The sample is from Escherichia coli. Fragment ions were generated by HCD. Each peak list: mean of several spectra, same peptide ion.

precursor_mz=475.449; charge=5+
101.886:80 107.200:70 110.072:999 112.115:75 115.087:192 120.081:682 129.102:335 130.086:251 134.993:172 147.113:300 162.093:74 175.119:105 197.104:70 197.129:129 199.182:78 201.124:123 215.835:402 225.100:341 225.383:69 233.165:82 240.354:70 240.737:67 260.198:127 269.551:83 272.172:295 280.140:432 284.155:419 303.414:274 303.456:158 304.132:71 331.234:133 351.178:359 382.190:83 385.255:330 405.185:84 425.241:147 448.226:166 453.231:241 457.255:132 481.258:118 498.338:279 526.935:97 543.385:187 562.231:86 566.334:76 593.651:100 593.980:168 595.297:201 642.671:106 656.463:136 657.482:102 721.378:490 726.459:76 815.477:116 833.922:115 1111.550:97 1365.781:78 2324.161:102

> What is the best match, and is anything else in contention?
AAHAPFISHPDEFC[Carbamidomethyl]HLLVALK
Estimated confidence: 0.99

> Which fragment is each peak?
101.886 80 ?
107.200 70 ?
110.072 999 imm(H)
112.115 75 ?
115.087 192 a2
120.081 682 imm(F)
129.102 335 y1-H2O
130.086 251 y1-NH3
134.993 172 ?
147.113 300 y1
162.093 74 ?
175.119 105 ?
197.104 70 SH-CO internal
197.129 129 ?
199.182 78 ?
201.124 123 IS internal
215.835 402 ?
225.100 341 SH internal
225.383 69 ?
233.165 82 ?
240.354 70 ?
240.737 67 ?
260.198 127 y2
269.551 83 ?
272.172 295 ?
280.140 432 b3
284.155 419 ?
303.414 274 ?
303.456 158 ?
304.132 71 ?
331.234 133 y3
351.178 359 b4
382.190 83 b11³⁺
385.255 330 ?
405.185 84 ?
425.241 147 ?
448.226 166 b5
453.231 241 HAPF internal
457.255 132 ?
481.258 118 y12³⁺
498.338 279 ?
526.935 97 y13³⁺
543.385 187 y5
562.231 86 ?
566.334 76 ?
593.651 100 y15³⁺
593.980 168 y15³⁺+i
595.297 201 b6
642.671 106 y16³⁺
656.463 136 y6
657.482 102 ?
721.378 490 y12²⁺
726.459 76 ?
815.477 116 ?
833.922 115 ?
1111.550 97 ?
1365.781 78 ?
2324.161 102 ?

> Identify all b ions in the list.
b3, b4, b5, b6 and b11.

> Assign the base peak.
The peak at m/z 110.072 is imm(H): the immonium ion of histidine.